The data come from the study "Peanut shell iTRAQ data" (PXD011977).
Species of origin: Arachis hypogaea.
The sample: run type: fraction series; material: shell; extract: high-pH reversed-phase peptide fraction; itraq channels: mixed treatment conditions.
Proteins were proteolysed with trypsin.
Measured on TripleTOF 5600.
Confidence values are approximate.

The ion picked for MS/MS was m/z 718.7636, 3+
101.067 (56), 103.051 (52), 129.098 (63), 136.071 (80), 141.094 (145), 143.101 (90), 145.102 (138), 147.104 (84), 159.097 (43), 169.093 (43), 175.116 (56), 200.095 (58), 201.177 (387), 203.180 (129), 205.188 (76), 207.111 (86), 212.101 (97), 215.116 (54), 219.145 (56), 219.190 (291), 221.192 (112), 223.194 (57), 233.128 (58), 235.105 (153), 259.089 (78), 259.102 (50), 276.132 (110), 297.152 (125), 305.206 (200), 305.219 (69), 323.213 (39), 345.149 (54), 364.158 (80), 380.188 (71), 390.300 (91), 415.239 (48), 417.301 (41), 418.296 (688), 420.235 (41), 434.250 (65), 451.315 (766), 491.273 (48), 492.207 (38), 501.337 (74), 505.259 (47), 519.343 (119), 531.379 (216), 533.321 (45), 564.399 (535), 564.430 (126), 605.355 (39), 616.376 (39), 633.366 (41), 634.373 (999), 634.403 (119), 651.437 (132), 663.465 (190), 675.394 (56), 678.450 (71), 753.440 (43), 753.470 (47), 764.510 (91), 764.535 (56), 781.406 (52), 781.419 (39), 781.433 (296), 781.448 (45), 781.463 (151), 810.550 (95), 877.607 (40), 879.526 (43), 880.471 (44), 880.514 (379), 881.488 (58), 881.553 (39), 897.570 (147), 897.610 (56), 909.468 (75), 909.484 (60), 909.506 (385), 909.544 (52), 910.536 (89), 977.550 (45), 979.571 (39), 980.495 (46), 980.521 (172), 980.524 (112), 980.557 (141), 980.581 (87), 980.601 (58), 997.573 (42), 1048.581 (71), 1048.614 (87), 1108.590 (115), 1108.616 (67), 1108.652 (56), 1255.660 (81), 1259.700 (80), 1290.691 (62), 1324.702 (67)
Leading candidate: [iTRAQ8plex]-LIFSDPAQTLISLK[iTRAQ8plex]
Estimated confidence: 99%
Mods: an iTRAQ 8-plex tag on the N-terminus and an iTRAQ 8-plex tag on K14 | Calculated monoisotopic mass: 2153.2921 Da | Mass error: -10.7 ppm | Cleavages seen: 11 of 13 | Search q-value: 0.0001 | Observed mass: 2153.269 Da | Stretches of unproven order: S4-D5, Q8-T9
Peak annotations: 451.315 is y1, 418.296 is b1, 564.399 is y2, 880.514 is b5, 531.379 is b2, 651.437 is y3, 634.403 is y3-NH3, 390.300 is a1, 764.510 is y4, 1048.614 is b7, 1259.700 is b9-H2O, 678.450 is b3, 977.550 is b6, 877.607 is y5